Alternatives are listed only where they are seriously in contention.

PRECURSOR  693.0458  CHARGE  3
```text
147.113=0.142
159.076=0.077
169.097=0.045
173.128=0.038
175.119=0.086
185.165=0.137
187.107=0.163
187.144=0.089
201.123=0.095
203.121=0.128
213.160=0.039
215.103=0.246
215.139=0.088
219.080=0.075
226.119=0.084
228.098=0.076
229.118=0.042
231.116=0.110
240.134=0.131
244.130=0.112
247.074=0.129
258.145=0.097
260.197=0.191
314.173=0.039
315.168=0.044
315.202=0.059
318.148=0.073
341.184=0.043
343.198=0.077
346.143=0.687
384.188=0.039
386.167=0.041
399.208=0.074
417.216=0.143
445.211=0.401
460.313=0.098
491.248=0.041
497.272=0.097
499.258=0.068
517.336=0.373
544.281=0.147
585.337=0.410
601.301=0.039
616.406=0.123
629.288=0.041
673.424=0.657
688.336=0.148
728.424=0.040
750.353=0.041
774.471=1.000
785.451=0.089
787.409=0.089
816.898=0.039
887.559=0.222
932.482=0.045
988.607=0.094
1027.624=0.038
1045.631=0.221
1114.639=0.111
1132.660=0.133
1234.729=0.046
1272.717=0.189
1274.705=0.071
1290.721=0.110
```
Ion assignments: 147.113 (y1 +K), 260.197 (y2 +L), 460.313 (y4 +TV), 517.336 (y5 +G), 616.406 (y6 +V), 673.424 (y7 +G), 774.471 (y8 +T), 887.559 (y9 +I), 988.607 (y10 +T), 1045.631 (y11 +G), 1132.660 (y12 +S), 1290.721 (y14 +GT), 215.103 (b2 +VD), 346.143 (b3 +M), 445.211 (b4 +V), 544.281 (b5 +V), 688.336 (b7 +SG), 787.409 (b8 +V), 1027.624 (y11-H2O), 1114.639 (y12-H2O), 1272.717 (y14-H2O), 187.107 (a2), 318.148 (a3), 417.216 (a4), 159.076 (internal-GT), 173.128 (internal-TV-CO), 185.165 (internal-VL-CO), 187.144 (internal-TI-CO), 201.123 (internal-TV), 203.121 (internal-MV-CO), 213.160 (internal-VL), 215.139 (internal-TI), 219.080 (internal-DM-CO), 226.119 (internal-VSG-H2O), 231.116 (internal-MV), 240.134 (internal-VGT-H2O), 244.130 (internal-VSG), 247.074 (internal-DM), 258.145 (internal-VGT), 315.168 (internal-GVGT), 343.198 (internal-VVSG)
Plausible peptides: {"VDMVVSGVGTSGTITGVGTVLK": "very strong, 99%"}
Formula: C89H157N23O31S
Calculated mass: 2076.1137 Da
Precursor error: +0.9 ppm
Backbone bonds with an ion: 17 of 21
Protein: cysteine synthase (Bd1710, Q6MMC6)
Protein positions: 170-191
Species: Bdellovibrio bacteriovorus
Observed mass: 2076.116 Da
Order not fixed by the main ion series: V1-D2, S6-G7, G9-T10, T19-V20

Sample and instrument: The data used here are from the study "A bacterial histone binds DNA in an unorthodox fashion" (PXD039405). Experimental condition: organism: Bdellovibrio bacteriovorus; material: cells; extract: whole cell extract; method: Q Exactive, HCD, 120 min gradient. The protease here was trypsin. The spectra were recorded with HCD fragmentation.